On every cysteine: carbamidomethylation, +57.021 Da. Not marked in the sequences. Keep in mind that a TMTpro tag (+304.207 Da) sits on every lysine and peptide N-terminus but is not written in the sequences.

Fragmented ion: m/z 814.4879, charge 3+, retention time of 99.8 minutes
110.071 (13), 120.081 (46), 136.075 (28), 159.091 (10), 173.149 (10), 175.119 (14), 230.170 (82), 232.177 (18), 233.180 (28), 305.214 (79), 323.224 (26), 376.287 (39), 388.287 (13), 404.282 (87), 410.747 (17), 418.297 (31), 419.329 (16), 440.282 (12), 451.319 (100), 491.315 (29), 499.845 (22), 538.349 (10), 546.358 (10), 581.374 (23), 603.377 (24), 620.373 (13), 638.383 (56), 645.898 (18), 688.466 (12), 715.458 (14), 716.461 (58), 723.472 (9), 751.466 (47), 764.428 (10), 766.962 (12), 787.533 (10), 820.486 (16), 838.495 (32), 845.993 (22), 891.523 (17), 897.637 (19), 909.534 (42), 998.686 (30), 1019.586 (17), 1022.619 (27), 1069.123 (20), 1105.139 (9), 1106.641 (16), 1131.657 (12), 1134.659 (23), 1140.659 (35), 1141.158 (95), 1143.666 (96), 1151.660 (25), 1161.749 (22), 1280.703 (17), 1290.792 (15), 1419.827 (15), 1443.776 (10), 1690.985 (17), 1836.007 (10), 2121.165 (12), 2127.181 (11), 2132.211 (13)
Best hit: unknown

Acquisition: In terms of species, the sample is from Homo sapiens. The protein sample was treated with trypsin for digestion. The fragmentation method was HCD, and the measurements were made on Orbitrap Exploris 480.